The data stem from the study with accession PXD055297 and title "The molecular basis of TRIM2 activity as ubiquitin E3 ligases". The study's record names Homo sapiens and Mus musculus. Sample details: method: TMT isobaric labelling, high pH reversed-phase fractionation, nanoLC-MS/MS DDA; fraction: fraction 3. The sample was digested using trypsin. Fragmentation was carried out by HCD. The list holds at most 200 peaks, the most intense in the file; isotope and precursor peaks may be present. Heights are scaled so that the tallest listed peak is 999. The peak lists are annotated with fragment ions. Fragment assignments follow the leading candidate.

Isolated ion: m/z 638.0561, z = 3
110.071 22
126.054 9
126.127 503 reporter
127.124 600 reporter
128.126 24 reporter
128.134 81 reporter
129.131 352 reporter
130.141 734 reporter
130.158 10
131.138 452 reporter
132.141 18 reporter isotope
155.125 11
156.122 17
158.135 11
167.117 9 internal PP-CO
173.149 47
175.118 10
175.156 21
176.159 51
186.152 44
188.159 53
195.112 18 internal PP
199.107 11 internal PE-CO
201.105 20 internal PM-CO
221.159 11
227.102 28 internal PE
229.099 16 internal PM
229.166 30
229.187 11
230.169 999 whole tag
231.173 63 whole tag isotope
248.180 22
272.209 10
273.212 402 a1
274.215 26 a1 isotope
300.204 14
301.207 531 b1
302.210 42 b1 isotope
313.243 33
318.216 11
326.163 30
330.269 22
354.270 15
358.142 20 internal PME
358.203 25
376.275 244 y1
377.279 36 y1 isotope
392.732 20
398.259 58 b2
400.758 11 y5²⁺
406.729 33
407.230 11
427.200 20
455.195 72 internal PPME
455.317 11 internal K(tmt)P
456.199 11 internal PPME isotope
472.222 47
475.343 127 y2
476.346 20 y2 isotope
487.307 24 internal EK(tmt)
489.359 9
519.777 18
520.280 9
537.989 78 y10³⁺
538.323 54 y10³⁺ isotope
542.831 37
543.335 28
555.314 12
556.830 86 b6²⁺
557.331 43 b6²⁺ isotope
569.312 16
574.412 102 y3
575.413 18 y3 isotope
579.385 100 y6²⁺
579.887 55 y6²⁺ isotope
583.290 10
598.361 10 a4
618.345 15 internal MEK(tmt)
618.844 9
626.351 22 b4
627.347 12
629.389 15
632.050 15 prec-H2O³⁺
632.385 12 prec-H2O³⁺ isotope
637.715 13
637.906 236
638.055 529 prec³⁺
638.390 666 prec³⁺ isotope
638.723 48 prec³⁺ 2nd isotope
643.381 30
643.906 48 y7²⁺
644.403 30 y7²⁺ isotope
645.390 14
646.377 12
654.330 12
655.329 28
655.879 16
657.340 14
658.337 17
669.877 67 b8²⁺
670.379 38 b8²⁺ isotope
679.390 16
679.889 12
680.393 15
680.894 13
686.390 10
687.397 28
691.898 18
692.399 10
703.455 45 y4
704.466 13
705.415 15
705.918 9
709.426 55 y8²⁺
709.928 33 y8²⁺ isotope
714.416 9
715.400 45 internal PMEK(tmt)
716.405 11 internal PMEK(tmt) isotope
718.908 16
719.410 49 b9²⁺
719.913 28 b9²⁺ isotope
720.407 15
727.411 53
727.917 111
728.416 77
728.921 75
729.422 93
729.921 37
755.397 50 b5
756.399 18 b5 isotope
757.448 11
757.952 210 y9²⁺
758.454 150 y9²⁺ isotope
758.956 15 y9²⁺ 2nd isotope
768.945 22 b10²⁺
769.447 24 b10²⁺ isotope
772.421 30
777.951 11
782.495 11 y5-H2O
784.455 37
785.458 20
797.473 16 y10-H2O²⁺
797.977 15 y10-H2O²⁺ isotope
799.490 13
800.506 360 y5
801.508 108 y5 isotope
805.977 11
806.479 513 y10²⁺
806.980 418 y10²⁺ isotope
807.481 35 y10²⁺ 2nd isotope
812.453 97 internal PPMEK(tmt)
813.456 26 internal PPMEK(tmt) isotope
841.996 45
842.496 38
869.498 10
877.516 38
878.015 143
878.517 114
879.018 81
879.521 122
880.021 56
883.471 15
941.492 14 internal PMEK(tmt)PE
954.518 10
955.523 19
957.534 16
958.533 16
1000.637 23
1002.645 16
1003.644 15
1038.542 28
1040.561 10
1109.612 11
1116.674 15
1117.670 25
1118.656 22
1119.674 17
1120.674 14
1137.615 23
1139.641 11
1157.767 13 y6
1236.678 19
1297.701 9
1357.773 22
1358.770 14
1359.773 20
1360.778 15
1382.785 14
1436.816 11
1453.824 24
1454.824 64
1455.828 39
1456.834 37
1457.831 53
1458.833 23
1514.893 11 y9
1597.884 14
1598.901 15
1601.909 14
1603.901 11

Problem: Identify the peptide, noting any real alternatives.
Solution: (tmt)-APPMEK(tmt)PEVVK(tmt) - confident